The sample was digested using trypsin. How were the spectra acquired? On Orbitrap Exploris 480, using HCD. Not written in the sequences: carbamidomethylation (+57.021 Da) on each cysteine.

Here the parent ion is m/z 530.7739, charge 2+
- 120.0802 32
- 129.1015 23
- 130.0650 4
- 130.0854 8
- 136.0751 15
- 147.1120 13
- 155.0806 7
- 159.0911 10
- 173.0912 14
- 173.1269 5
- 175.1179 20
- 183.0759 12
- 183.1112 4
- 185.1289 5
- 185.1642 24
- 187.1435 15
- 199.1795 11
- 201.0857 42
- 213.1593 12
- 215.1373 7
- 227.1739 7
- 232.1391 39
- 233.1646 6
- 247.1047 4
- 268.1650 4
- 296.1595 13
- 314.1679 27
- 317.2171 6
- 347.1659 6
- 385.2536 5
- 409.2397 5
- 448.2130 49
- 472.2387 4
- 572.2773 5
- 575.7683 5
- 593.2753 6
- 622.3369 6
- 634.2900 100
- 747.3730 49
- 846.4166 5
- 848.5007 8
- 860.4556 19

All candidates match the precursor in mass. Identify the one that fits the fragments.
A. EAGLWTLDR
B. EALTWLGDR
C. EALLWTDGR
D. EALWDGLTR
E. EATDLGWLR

EALLWTDGR, candidate C.

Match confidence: secure
Fragment annotation:
mz,ion
175.1179,y1
232.1391,y2
347.1659,y3
448.2130,y4
634.2900,y5
747.3730,y6
860.4556,y7
201.0857,b2
314.1679,b3
183.0759,b2-18
296.1595,b3-18
409.2397,b4-18
173.0912,a2
185.1289,int AL
199.1795,int LL-28
227.1739,int LL
159.0911,imm(W)